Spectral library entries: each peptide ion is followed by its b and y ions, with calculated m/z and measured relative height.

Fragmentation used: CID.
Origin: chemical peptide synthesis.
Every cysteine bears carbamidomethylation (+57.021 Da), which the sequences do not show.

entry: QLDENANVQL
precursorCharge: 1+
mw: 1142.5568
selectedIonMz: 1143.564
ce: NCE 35
productMz: [357.177, 359.229, 473.272, 486.219, 544.309, 600.262, 658.352, 671.299, 785.342, 787.394, 884.411, 902.421, 1012.469, 1015.505]
RelativeIntensity: [2, 6, 6, 4, 10, 7, 11, 14, 24, 11, 100, 11, 82, 2]
ion: ["b3", "y3", "y4", "b4", "y5", "b5", "y6", "b6", "b7", "y7", "b8", "y8", "b9", "y9"]

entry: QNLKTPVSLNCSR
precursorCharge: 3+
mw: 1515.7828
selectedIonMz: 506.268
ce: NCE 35
productMz: [175.119, 211.594, 242.648, 243.109, 262.151, 268.616, 293.171, 325.158, 341.698, 356.193, 368.674, 391.232, 418.208, 422.182, 434.748, 466.735, 491.290, 517.258, 536.225, 548.311, 581.306, 585.336, 628.327, 637.848, 649.309, 671.843, 682.388, 694.869, 736.341, 781.457, 835.409, 868.489, 932.462, 981.573, 1033.510, 1161.604]
RelativeIntensity: [8, 3, 3, 5, 11, 10, 1, 18, 6, 4, 65, 17, 4, 31, 9, 22, 32, 9, 100, 4, 17, 4, 8, 28, 60, 8, 3, 7, 69, 9, 4, 3, 2, 1, 1, 1]
ion: ["y1", "y3(2+)", "b4(2+)", "b2", "y2", "y4(2+)", "b5(2+)", "y5(2+)", "b6(2+)", "b3", "y6(2+)", "b7(2+)", "y7(2+)", "y3", "b8(2+)", "y8(2+)", "b9(2+)", "y9(2+)", "y4", "b10(2+)", "y10(2+)", "b5", "b11(2+)", "y11(2+)", "y5", "b12(2+)", "b6", "y12(2+)", "y6", "b7", "y7", "b8", "y8", "b9", "y9", "y10"]

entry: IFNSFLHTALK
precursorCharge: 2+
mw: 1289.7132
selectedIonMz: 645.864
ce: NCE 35
productMz: [260.197, 261.160, 285.174, 331.234, 375.203, 415.250, 430.227, 432.282, 462.235, 515.788, 516.269, 569.341, 589.322, 609.303, 682.425, 722.387, 829.493, 859.446, 916.525, 960.494, 1030.568, 1031.531, 1144.615, 1177.636]
RelativeIntensity: [9, 18, 1, 12, 7, 3, 4, 38, 13, 99, 99, 47, 96, 12, 52, 7, 49, 21, 48, 11, 100, 64, 29, 7]
ion: ["y2", "b2", "y5(2+)", "y3", "b3", "y7(2+)", "b7(2+)", "y4", "b4", "y9(2+)", "b9(2+)", "y5", "y10(2+)", "b5", "y6", "b6", "y7", "b7", "y8", "b8", "y9", "b9", "b10", "y10"]